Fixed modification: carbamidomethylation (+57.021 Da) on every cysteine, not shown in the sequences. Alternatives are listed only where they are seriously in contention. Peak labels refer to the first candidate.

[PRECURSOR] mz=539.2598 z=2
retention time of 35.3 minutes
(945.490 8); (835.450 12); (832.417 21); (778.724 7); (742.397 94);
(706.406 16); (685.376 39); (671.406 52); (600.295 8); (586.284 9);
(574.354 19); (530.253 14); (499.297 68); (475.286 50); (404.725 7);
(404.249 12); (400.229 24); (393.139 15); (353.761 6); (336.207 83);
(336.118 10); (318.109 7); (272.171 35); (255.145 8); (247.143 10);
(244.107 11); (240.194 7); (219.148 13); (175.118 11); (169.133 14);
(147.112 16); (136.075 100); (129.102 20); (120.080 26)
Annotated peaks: 175.118 y(1), 272.171 y(2), 400.229 y(3), 499.297 y(4), 685.376 y(5), 742.397 y(6), 336.118 b(3), 393.139 b(4), 255.145 y(2)-NH3, 318.109 b(3)-H2O, 530.253 precursor-H2O 2+, 244.107 int GW, 136.075 imm(Y)
Ranked matches:
1) DGYGWVQPR - 99%
PTMs: none; Theoretical neutral mass: 1076.5039 Da; Matched intensity: 51%; Cleavages seen: 6 of 8; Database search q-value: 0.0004; From protein: Diglucosylglycerate octanoyltransferase (octT, A0R109); Protein positions: 121-129; Organism: Mycolicibacterium smegmatis; Observed mass: 1076.505 Da; Order not shown by the fragments: D1-Y3

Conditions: The sample comes from Mycolicibacterium smegmatis. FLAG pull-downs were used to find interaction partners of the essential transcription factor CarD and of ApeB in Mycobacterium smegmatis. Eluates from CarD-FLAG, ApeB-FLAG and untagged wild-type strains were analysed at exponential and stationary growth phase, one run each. The sample: material: cells; genotype: wild type (untagged); time: stationary phase (24 h); medium: Middlebrook 7H9 with 0.2% glycerol and 0.05% Tween 80; extract: anti-FLAG immunoprecipitation eluate. Peptides were generated by digestion with trypsin. Recorded with HCD fragmentation (instrument: Orbitrap Fusion Lumos).